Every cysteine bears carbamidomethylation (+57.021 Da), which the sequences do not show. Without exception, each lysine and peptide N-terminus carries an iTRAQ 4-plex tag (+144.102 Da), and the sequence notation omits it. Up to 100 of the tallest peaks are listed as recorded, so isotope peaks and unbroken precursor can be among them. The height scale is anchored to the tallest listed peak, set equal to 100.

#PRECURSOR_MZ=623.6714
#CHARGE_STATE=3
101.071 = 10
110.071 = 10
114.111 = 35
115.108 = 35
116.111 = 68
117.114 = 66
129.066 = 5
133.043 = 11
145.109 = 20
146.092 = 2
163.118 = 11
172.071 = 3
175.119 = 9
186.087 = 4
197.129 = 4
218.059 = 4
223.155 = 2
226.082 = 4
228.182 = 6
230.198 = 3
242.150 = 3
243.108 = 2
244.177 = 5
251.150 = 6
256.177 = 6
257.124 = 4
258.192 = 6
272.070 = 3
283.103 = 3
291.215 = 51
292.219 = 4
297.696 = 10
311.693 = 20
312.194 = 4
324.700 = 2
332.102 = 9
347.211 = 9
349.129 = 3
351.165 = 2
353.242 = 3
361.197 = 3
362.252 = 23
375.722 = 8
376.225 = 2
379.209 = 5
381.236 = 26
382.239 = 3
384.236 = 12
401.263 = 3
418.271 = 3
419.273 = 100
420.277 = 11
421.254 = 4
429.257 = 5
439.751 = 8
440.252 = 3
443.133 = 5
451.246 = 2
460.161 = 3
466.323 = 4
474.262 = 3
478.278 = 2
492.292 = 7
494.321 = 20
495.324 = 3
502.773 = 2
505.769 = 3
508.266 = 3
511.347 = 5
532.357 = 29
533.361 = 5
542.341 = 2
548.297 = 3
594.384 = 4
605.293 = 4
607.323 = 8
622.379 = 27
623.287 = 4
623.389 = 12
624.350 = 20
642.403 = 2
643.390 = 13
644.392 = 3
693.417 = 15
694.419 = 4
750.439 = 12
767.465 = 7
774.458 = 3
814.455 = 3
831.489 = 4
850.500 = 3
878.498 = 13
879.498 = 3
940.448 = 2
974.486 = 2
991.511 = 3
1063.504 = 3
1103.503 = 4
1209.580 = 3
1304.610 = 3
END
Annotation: 291.215 is y1 | 362.252 is y2 | 419.273 is y3 | 532.357 is y4 | 774.458 is y6 | 991.511 is y8 | 244.177 is b1 | 381.236 is b2 | 494.321 is b3 | 311.693 is b4^2 | 693.417 is b5 | 347.211 is b5^2 | 750.439 is b6 | 375.722 is b6^2 | 878.498 is b7 | 439.751 is b7^2 | 1209.580 is b10 | 605.293 is b10^2 | 401.263 is y3-18 | 643.390 is y5-17 | 814.455 is y7-17 | 974.486 is y8-17 | 353.242 is a2 | 466.323 is a3 | 850.500 is a7 | 129.066 is int AG | 172.071 is int GN | 186.087 is int GQ | 218.059 is int CG | 223.155 is int HI-28 | 242.150 is int IQ | 243.108 is int NQ | 251.150 is int HI | 257.124 is int QAG | 332.102 is int CGN | 379.209 is int HIQ | 460.161 is int QCGN | 101.071 is immonium Q | 110.071 is immonium H | 133.043 is immonium C(cam) | 145.109 is tag ion | 114.111 is reporter | 115.108 is reporter | 116.111 is reporter | 117.114 is reporter | 292.219 is y1 13C | 312.194 is b4^2 13C | 376.225 is b6^2 13C | 382.239 is b2 13C | 420.277 is y3 13C | 440.252 is b7^2 13C | 495.324 is b3 13C | 533.361 is y4 13C | 644.392 is y5-17 13C | 694.419 is b5 13C | 879.498 is b7 13C
Possible sequences:
1. VHIQAGQCGNQIGAK: 50%
2. VHLQAGQCGNQIGAK: 50%
Observed mass: 1867.992 Da

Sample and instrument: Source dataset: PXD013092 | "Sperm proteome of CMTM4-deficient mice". Organism of origin: Mus musculus. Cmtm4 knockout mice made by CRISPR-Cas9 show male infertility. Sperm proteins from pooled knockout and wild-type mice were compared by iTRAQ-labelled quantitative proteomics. The sample: material: sperm; itraq mix: Cmtm4 knockout and wild type. Digestion was done with trypsin. Instrument used: Q Exactive.